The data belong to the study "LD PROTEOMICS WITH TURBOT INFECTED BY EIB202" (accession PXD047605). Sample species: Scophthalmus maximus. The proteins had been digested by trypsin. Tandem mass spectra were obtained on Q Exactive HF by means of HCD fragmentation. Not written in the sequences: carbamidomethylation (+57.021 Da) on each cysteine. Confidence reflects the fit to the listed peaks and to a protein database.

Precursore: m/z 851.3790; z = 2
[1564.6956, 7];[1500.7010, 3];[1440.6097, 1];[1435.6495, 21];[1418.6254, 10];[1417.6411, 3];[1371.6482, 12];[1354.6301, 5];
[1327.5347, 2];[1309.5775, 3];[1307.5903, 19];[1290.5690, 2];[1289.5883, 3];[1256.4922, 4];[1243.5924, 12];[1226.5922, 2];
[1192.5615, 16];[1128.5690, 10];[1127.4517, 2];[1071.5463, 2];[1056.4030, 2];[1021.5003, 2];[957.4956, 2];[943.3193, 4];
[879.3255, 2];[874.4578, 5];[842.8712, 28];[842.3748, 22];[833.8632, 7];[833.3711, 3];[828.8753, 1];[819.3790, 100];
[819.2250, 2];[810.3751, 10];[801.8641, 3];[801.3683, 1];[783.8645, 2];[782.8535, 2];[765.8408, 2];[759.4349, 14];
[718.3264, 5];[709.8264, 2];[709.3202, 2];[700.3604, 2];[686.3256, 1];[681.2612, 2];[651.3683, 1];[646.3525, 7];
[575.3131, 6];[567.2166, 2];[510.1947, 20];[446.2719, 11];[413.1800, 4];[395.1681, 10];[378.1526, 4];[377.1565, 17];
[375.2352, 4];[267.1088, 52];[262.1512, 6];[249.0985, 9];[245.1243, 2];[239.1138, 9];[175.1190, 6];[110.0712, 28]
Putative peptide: HEQN[Deamidated]GNM[Oxidation]DLAEALSR
Chance of being right: 99%
Monoisotopic mass: 1700.7424 Da; Precursor mass error: +0.6 ppm; Backbone bonds with an ion: 14 of 14; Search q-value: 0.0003; Protein: Dolichyl-diphosphooligosaccharide--protein glycosyltransferase 48 kDa subunit (ddost, A0A2U9BYS6); Position in protein: 293-307; Observed mass: 1700.743 Da; Residues whose order the peaks leave open: none
Ions assigned:
ion	m/z
prec-CH4SO²⁺	819.3790
b2	267.1088
immonium H	110.0712
prec-NH3²⁺	842.8712
prec-H2O²⁺	842.3748
y13	1435.6495
b4	510.1947
y12	1307.5903
b3-H2O	377.1565
y11	1192.5615
y7	759.4349
y13-CH4SO	1371.6482
y12-CH4SO	1243.5924
y4	446.2719
y11-CH4SO	1128.5690
b3	395.1681
y13-NH3	1418.6254
b2-H2O	249.0985
a2	239.1138
y6	646.3525
y14	1564.6956
y5	575.3131
y1	175.1190
y2	262.1512
y13²⁺	718.3264
y8	874.4578
b8	943.3193
y3	375.2352
b11	1256.4922
y14-CH4SO	1500.7010
y13-H2O	1417.6411
y12-H2O	1289.5883
y13-H2O²⁺ iso1	709.8264
y13-H2O²⁺	709.3202
y12-NH3	1290.5690
b6	681.2612
y2-NH3	245.1243
y9	1021.5003
y10-CH4SO	1071.5463
y14²⁺	782.8535
b9	1056.4030
b12	1327.5347
b5	567.2166
b8-CH4SO	879.3255
b10	1127.4517
y9-CH4SO	957.4956
y13-CH4SO²⁺	686.3256
b13	1440.6097